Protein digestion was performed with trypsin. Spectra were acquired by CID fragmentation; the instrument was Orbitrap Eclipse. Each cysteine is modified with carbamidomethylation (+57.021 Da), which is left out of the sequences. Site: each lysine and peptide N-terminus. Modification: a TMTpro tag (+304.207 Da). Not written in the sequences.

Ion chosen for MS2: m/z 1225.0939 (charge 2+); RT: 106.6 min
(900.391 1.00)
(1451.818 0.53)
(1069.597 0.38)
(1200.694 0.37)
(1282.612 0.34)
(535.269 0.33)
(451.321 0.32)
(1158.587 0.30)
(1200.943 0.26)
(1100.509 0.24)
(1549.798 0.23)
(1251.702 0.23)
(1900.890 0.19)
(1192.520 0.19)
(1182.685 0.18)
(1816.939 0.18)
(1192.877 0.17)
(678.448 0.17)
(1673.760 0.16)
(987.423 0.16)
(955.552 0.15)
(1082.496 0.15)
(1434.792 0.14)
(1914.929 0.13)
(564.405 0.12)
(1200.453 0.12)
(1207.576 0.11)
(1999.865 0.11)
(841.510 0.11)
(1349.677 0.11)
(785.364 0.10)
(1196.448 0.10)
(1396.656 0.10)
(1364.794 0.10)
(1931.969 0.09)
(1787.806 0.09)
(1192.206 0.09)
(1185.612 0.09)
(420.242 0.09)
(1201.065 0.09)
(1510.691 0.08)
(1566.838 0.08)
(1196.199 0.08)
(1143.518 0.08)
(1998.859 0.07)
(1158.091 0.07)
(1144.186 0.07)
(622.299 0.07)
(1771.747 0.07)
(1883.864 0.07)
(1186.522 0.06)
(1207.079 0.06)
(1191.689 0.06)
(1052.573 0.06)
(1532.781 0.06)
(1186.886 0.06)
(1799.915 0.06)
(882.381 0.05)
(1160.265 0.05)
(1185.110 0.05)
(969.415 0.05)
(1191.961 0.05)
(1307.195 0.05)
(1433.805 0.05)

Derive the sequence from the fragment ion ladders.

Neutral precursor mass: 2448.173 Da, from m/z 1225.0939 at charge 2+.

Here is the y series, read from the C-terminus and starting from water plus a proton (19.018):
y1 451.321: +432.303 = K(+304.21)
y2 564.405: +113.084 = L/I
y3 678.448: +114.043 = N
y4 841.510: +163.062 = Y
y5 955.552: +114.042 = N
y6 1069.597: +114.045 = N
y7 1182.685: +113.088 = L/I
y8 1349.677: +166.992 = S(+79.97)
y10 1549.798: +200.121 = maybe L/I + S, or T + V; order not shown
y(n) 1914.929: +365.131 = residues left unassigned
Difference between MH+ and the last y ion: 534.25 = tentatively D + D, after taking off the terminal +304.21

Start at 1.007 (a proton) and follow the b series from the N-terminus:
b1 420.242: +419.235 = D with the terminal +304.21
b2 535.269: +115.027 = D
b3 622.299: +87.030 = S
b4 785.364: +163.065 = Y
b5 900.391: +115.027 = D
b6 987.423: +87.032 = S
b7 1100.509: +113.086 = L/I
b(n) 1771.747: +671.238 = residues left unassigned
b(n) 1998.859: +227.112 = maybe L/I + N, or Q + V; order not shown
From the end of the b ladder to the whole peptide (MH+, less water): 432.31 = K(+304.21)

The peptide comes out as DDSYDSLS[+79.9663]INNYNLK, calculated mass 2448.171 Da. The masses do not tell L from I, so that choice is not read from the ladders.

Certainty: 0.99
Peak labels:
b5: 900.391
y10-H3PO4: 1451.818
y6: 1069.597
b9-H3PO4: 1282.612
b2: 535.269
y1: 451.321
b7: 1100.509
y10: 1549.798
y8-H3PO4: 1251.702
b14-H3PO4: 1900.890
y7: 1182.685
y13-H3PO4: 1816.939
y3: 678.448
b12-H3PO4: 1673.760
b6: 987.423
y5: 955.552
b7-H2O: 1082.496
y13: 1914.929
y2: 564.405
b14 isotope: 1999.865
y4: 841.510
y8: 1349.677
b4: 785.364
b10-H3PO4: 1396.656
y9-H3PO4: 1364.794
y14-H3PO4: 1931.969
b13-H3PO4: 1787.806
b1: 420.242
b11-H3PO4: 1510.691
y11-H3PO4: 1566.838
b14: 1998.859
b3: 622.299
b12: 1771.747
y6-NH3: 1052.573
y10-NH3: 1532.781
b5-H2O: 882.381
b6-H2O: 969.415